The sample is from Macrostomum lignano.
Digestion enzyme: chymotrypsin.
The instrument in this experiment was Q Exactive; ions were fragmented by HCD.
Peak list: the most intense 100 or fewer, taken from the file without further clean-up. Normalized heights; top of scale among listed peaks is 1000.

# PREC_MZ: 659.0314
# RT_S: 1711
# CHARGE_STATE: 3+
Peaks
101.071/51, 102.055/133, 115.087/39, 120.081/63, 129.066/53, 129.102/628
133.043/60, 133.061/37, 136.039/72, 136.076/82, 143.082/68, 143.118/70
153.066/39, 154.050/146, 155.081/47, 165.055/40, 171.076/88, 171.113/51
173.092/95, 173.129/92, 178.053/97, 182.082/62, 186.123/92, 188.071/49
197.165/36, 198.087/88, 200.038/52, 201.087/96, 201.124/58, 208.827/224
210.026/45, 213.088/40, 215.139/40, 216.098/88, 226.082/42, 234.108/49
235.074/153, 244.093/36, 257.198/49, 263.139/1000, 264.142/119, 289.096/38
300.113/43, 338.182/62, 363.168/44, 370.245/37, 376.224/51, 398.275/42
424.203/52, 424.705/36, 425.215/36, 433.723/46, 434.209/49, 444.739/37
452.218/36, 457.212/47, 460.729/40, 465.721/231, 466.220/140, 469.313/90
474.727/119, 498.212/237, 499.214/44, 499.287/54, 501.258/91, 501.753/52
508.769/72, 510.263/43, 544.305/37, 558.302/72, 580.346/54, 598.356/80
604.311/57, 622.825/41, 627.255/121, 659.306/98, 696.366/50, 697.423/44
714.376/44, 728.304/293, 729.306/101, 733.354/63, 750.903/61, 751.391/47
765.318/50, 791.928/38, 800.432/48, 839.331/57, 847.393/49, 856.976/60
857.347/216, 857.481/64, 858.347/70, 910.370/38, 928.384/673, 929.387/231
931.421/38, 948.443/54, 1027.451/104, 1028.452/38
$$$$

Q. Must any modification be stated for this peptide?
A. Yes, the peptide carries carbamidomethylation on C7.

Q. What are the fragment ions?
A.
Q immonium	101.07
E immonium	102.06
F immonium	120.08
b(2) 2+	129.10
C(cam) immonium	133.04
b(2)	257.20
y(2)	263.14
y(2) isotope	264.14
y(3)	376.22
internal GKVL	398.28
b(7) 2+	444.74
b(4)-NH3	469.31
b(8) 2+	508.77
y(10) 2+	544.31
b(9) 2+	558.30
b(10) 2+	622.83
b(13) 2+	750.90
b(14)-NH3 2+	791.93
b(14) 2+	800.43
b(15) 2+	856.98
b(15) 2+ isotope	857.48

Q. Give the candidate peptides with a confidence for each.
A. KKKTNQC[+57.0215]QVEAGKVLPF
Chance of being right: 0.99

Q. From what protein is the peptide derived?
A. VWFD domain-containing protein (A0A1I8H5S9), residues 2206 to 2222 (shared; other genes: 3).

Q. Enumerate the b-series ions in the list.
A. b2, b7, b8, b9, b10, b13, b14 and b15.

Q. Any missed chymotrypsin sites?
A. None were missed.